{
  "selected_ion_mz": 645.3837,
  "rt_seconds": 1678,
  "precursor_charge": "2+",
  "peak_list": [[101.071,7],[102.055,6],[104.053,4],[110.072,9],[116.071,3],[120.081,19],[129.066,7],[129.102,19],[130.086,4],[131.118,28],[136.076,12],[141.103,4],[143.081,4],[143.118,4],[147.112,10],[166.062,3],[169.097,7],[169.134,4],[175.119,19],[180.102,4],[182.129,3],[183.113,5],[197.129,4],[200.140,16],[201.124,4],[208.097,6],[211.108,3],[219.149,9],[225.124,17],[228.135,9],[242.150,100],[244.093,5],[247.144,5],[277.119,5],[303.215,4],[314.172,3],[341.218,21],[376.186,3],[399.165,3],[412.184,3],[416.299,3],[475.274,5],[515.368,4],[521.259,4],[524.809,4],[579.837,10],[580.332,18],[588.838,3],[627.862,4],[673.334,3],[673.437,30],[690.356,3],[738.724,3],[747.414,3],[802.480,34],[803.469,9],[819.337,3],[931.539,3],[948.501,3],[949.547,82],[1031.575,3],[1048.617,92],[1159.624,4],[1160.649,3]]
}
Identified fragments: {"175.119": "y1+ +R", "303.215": "y2+ +K", "416.299": "y3+ +I", "515.368": "y4+ +V", "673.437": "y6+ +GT", "802.480": "y7+ +E", "949.547": "y8+ +F", "475.274": "y8++", "1048.617": "y9+ +V", "524.809": "y9++", "588.838": "y10++ +Q", "242.150": "b2+ +IQ", "341.218": "b3+ +V", "931.539": "y8-H2O+", "579.837": "y10-H2O++", "580.332": "y10-NH3++", "225.124": "b2-NH3+", "183.113": "internal TV-H2O", "200.140": "internal QV-CO", "201.124": "internal TV", "219.149": "internal VF-CO", "228.135": "internal QV", "247.144": "internal VF", "277.119": "internal FE", "376.186": "internal VFE", "101.071": "imm. Q", "102.055": "imm. E", "120.081": "imm. F"}
Peptide call: IQVFEGTVIKR
Match probability: 0.99
Competing matches: none
Modifications: none
Formula: C59H100N16O16
Error: +2.0 ppm
Intensity explained: 73%
Bond coverage: 9 of 10
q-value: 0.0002
Source protein: Large ribosomal subunit protein bL19 (rplS, B0MEB7)
Observed mass: 1288.753 Da

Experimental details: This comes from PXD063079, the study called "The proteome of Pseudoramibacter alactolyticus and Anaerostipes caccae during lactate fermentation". The study covers Anaerostipes caccae and Pseudoramibacter alactolyticus. Recorded for this sample: material: cells; time: mid-exponential phase. Protease for the digest: trypsin. The instrument was Q Exactive, and the fragmentation method was HCD.